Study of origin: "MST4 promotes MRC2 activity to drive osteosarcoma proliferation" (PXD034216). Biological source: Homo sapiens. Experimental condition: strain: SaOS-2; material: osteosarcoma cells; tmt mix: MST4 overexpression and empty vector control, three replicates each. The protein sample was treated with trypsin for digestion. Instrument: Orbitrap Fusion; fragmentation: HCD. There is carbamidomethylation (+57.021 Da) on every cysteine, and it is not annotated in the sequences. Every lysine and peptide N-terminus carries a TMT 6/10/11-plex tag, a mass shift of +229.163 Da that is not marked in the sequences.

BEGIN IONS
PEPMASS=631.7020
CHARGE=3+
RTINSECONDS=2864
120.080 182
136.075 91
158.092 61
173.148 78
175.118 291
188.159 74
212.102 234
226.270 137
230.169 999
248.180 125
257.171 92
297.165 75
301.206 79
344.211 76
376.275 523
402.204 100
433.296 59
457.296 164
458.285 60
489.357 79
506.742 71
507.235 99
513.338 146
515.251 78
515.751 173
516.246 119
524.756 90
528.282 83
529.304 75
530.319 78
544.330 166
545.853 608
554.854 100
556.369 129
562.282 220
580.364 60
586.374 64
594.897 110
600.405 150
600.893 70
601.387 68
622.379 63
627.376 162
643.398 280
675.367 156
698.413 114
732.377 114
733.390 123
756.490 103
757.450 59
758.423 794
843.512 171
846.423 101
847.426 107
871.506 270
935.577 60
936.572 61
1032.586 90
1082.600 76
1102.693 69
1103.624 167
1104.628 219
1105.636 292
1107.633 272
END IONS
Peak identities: 376.275 (y1); 513.338 (y2); 257.171 (y2²⁺); 627.376 (y3); 698.413 (y4); 344.211 (b1); 457.296 (b2); 556.369 (b3); 643.398 (b4); 758.423 (b5); 871.506 (b6); 1082.600 (b8); 843.512 (a6); 230.169 (whole tag)
Leading candidate: NLVSDIPNLANHK [99%]
PTMs: only the fixed ones
Chemical formula: C78[13C]8H143N21[15N]2O24
Calculated mass: 1892.0885 Da
Mass error: -2.3 ppm
Share of listed intensity explained: 39%
Protein: Rho guanine nucleotide exchange factor TIAM1 (TIAM1, Q13009)
Position in protein: 259-271
Species: Homo sapiens
Order not fixed by the main ion series: P7-N8